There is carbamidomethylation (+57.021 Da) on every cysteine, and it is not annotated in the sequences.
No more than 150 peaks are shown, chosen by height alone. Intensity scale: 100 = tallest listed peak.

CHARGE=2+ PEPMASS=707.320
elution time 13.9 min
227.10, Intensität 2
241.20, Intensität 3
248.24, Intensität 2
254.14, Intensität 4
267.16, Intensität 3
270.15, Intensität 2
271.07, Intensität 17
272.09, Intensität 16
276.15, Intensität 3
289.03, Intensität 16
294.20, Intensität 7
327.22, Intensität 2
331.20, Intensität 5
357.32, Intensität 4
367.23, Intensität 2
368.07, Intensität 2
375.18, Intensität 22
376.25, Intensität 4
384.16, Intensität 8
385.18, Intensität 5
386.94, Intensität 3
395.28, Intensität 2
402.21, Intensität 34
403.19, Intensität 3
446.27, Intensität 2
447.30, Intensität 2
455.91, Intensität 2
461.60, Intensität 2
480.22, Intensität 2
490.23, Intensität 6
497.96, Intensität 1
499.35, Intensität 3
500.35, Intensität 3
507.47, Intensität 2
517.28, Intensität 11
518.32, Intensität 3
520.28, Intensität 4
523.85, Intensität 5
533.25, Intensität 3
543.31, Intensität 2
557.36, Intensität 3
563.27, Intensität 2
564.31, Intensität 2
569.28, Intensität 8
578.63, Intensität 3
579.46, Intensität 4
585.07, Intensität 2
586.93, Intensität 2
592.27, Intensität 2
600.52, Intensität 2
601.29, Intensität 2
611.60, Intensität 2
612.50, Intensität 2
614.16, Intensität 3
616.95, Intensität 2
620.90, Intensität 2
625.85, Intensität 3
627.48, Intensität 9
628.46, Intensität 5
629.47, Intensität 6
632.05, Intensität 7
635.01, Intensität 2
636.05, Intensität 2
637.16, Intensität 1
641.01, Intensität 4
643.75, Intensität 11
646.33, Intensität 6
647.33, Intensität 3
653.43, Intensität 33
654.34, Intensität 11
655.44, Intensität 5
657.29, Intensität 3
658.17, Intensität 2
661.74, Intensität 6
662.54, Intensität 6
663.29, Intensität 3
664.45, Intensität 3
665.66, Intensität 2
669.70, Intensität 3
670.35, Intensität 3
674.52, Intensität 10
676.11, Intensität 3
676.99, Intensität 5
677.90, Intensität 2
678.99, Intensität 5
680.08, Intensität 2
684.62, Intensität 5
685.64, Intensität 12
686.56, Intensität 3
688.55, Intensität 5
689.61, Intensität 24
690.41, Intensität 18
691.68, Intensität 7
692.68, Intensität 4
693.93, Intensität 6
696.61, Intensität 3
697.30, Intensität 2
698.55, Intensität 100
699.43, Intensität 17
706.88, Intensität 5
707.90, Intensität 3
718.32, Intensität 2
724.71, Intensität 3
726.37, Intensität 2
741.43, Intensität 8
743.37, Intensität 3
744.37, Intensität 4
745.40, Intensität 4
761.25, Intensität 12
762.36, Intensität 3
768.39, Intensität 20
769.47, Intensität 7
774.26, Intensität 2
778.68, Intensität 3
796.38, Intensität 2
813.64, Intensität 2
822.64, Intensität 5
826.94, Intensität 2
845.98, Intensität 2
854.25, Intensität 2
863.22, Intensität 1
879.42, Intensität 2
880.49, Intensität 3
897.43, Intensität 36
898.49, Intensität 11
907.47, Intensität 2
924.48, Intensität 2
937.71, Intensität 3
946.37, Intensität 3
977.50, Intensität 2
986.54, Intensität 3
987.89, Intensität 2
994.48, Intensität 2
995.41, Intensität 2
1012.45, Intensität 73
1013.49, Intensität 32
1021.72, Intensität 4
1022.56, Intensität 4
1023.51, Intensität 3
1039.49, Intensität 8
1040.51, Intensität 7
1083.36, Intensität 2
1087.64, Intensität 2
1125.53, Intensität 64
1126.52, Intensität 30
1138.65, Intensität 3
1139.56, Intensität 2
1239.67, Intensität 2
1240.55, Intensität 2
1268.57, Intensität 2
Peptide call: CKIDEDYDVTR [near certain]
Theoretical neutral mass: 1412.6242 Da
Intensity explained: 58%
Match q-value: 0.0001
Source protein: Uncharacterized protein (Tb04.2L9.800, Q581S8)
Taxon: Trypanosoma brucei
Precursor neutral mass: 1412.625 Da
Residues the ladder does not order: none
Peak labels: 271.07 is b2-H2O, 276.15 is y2, 289.03 is b2, 375.18 is y3, 376.25 is y3 M+1, 384.16 is b3-H2O, 402.21 is b3, 403.19 is b3 M+1, 490.23 is y4, 499.35 is b4-H2O, 517.28 is b4, 518.32 is b4 M+1, 627.48 is y10^2+, 646.33 is b5, 653.43 is y5, 654.34 is y5 M+1, 698.55 is p-H2O^2+, 743.37 is b6-H2O, 744.37 is b6-NH3, 761.25 is b6, 762.36 is b6 M+1, 768.39 is y6, 769.47 is y6 M+1, 879.42 is y7-H2O, 897.43 is y7, 898.49 is y7 M+1, 907.47 is b7-NH3, 994.48 is y8-H2O, 1012.45 is y8, 1013.49 is y8 M+1, 1039.49 is b8, 1125.53 is y9, 1126.52 is y9 M+1, 1239.67 is b10, 1240.55 is b10 M+1

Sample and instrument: Sampled organism(s): Trypanosoma brucei brucei TREU927. Experimental condition: strain: TREU927; material: affinity-purified mitoribosomal small subunit assembly intermediate. The digestion used trypsin. Recorded on LTQ Orbitrap Elite. Fragment m/z values are accurate only to about 0.5.